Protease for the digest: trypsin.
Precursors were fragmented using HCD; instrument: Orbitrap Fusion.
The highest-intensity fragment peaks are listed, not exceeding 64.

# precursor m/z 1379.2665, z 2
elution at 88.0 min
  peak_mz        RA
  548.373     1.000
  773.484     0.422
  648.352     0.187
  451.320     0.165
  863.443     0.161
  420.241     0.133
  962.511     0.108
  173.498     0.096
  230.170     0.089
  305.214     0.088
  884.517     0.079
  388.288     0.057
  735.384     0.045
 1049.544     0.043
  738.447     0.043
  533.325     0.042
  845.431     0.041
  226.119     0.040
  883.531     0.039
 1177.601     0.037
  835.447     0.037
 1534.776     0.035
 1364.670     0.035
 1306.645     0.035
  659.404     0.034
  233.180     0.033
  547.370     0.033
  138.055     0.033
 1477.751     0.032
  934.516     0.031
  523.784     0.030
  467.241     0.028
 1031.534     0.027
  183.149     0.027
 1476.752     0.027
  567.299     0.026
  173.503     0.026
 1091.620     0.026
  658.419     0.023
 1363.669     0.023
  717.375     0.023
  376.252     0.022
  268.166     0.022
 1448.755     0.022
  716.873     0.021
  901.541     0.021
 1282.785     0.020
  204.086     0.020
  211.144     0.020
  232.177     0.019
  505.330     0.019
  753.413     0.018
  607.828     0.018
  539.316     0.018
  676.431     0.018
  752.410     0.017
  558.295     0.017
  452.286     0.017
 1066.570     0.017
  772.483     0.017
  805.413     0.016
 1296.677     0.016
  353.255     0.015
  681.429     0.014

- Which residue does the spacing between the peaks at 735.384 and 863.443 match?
  For a gap of 128.059, the match is glutamine (Q), with residue mass 128.059.

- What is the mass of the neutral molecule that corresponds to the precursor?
  2756.518 Da; that is (m/z − 1.00728) times 2.

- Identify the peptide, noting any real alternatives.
  (+304.21)-DLDSQVSQEGLGPLLQPQPK(+304.21)
Confidence: firm

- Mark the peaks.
  int PL-CO at 183.149, int PL at 211.144, int QP at 226.119, int LGP at 268.166, whole tag at 305.214, b1 at 420.241, y1 at 451.320, int PLLQ at 452.286, a2 at 505.330, b2 at 533.325, y2 at 548.373, b3 at 648.352, y3-H2O at 658.419, y3-NH3 at 659.404, y3 at 676.431, b4-H2O at 717.375, b4 at 735.384, y4 at 773.484, a5 at 835.447, b5-H2O at 845.431, b5 at 863.443, y5-NH3 at 884.517, y5 at 901.541, a6 at 934.516, b6 at 962.511, b7-H2O at 1031.534, b7 at 1049.544, b8 at 1177.601, b9 at 1306.645, b10 at 1363.669, b10 13C at 1364.670, a11 at 1448.755, b11 at 1476.752, b11 13C at 1477.751

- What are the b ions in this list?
  b1, b2, b3, b4, b5, b6, b7, b8, b9, b10 and b11.

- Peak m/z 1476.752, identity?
  For m/z 1476.752, the assignment is b11: the first 11 residues (DLDSQVSQEGL), charge 1+.

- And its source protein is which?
  HCLS1-associated protein X-1 (Hax1, Q7TSE9), residues 185 to 204.

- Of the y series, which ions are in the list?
  y1, y2, y3, y4 and y5.